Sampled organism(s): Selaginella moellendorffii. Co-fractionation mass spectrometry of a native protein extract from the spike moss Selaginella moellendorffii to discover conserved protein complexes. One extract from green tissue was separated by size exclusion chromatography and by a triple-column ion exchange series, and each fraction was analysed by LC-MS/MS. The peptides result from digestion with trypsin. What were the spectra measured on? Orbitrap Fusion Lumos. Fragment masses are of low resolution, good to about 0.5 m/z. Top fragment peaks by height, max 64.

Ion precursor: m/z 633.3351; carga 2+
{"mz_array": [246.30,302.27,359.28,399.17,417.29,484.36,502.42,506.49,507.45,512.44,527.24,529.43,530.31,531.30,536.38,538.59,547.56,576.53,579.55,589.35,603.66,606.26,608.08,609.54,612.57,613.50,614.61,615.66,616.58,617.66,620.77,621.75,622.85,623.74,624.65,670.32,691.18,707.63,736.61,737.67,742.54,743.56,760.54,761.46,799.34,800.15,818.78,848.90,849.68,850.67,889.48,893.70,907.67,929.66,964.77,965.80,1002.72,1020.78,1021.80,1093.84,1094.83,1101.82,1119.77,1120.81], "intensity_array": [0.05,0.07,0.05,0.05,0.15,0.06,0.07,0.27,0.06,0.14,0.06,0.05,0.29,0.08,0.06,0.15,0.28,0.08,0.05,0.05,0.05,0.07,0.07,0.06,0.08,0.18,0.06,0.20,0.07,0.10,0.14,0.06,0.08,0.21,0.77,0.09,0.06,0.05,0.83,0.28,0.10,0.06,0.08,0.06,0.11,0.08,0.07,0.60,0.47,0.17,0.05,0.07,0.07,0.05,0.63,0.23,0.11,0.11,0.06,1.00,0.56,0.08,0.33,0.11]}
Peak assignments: 246.30 (y2), 359.28 (y3), 506.49 (y4), 736.61 (y6), 849.68 (y7), 964.77 (y8), 1093.84 (y9), 547.56 (y9++), 302.27 (b3), 417.29 (b4), 530.31 (b5), 760.54 (b7), 907.67 (b8), 1020.78 (b9), 1119.77 (b10), 538.59 (y9-H2O++), 512.44 (b5-H2O), 613.50 (b6-H2O), 742.54 (b7-H2O), 889.48 (b8-H2O), 1002.72 (b9-H2O), 502.42 (a5), 624.65 (precursor-H2O++), 507.45 (y4 iso1), 531.30 (b5 iso1), 614.61 (b6-H2O iso1), 737.67 (y6 iso1), 743.56 (b7-H2O iso1), 850.67 (y7 iso1), 965.80 (y8 iso1), 1021.80 (b9 iso1), 1094.83 (y9 iso1), 1120.81 (b10 iso1)
First choice: TAEDLTEFLVK
Estimated confidence: near certain
Next best: none
Monoisotopic mass: 1264.6551 Da; Mass error: +0.4 ppm; Share of listed intensity explained: 72%; Bond coverage: 8 of 10; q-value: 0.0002; Measured neutral mass: 1264.656 Da; Order not shown by the fragments: T1-A2, T6-E7